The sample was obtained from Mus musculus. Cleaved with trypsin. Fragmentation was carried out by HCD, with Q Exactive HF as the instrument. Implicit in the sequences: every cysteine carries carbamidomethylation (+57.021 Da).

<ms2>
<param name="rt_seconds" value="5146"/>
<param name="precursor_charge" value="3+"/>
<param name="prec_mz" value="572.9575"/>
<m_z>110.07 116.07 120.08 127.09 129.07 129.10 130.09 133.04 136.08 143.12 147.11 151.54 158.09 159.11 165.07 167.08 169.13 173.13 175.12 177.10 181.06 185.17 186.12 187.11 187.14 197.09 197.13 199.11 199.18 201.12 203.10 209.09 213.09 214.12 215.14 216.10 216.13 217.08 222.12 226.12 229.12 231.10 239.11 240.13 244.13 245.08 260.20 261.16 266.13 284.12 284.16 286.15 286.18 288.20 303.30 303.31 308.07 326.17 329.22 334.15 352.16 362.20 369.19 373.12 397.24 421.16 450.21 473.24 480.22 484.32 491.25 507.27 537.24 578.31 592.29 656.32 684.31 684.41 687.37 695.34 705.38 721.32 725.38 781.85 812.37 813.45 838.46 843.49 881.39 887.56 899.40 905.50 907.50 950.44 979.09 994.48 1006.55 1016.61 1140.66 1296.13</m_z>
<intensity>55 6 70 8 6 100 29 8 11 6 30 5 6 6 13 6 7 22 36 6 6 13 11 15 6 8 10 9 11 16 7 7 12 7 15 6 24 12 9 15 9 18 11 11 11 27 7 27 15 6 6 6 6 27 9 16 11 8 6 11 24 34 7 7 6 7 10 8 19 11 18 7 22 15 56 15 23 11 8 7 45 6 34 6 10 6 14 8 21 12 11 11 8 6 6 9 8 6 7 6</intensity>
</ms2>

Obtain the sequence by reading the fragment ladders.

Precursor at m/z 572.9575 and 3+, hence neutral mass 1715.851 Da.

Starting from water plus a proton (19.018), the y series reads from the C-terminus:
y1 147.11: +128.09 = K
y2 261.16: +114.05 = N
y3 362.20: +101.04 = T
y4 491.25: +129.05 = E
y5 592.29: +101.04 = T
y6 705.38: +113.09 = L/I
y8 905.50: +200.12 = tentatively L/I + S, or T + V, order unknown
Going from the last y ion to the whole peptide (MH+): 811.36 = an open gap

b ions in order from the N-terminus, measured from a proton (1.007):
b? 352.16: +351.15 = an open gap
b? 480.22: +128.06 = Q
b? 537.24: +57.02 = G
b? 684.31: +147.07 = F
b? 812.37: +128.06 = Q
b? 899.40: +87.03 = S

Across the two ladders, b 899.40 to the complement of y 705.38: 113.09 = L/I

Combined: [351.15]QGFQSLLTETNK. These steps give only the mass of each gap. Each L may be isoleucine.

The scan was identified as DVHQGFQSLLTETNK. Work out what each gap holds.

351.15 Da is DVH, whose residues add up to 351.154.
Peptide mass: 1715.848 Da (calculated).

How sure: almost certain, 99%
Fragment annotation: 110.07 -> immonium H, 120.08 -> immonium F, 129.10 -> y1-H2O+, 130.09 -> y1-NH3+, 147.11 -> y1+, 173.13 -> internal-SL-CO, 187.11 -> a2+, 187.14 -> internal-LT-CO, 197.09 -> b2-H2O+, 197.13 -> internal-LT-H2O, 201.12 -> internal-SL, 203.10 -> internal-TE-CO, 213.09 -> internal-TE-H2O, 215.14 -> internal-LT, 216.10 -> internal-QS, 231.10 -> internal-TE, 244.13 -> y2-NH3+, 261.16 -> y2+, 266.13 -> internal-HQ, 334.15 -> b3-H2O+, 352.16 -> b3+, 362.20 -> y3+, 473.24 -> y4-H2O+, 480.22 -> b4+, 491.25 -> y4+, 537.24 -> b5+, 592.29 -> y5+, 656.32 -> a6+, 684.31 -> b6+, 687.37 -> y6-H2O+, 705.38 -> y6+, 812.37 -> b7+, 881.39 -> b8-H2O+, 899.40 -> b8+, 905.50 -> y8+, 994.48 -> b9-H2O+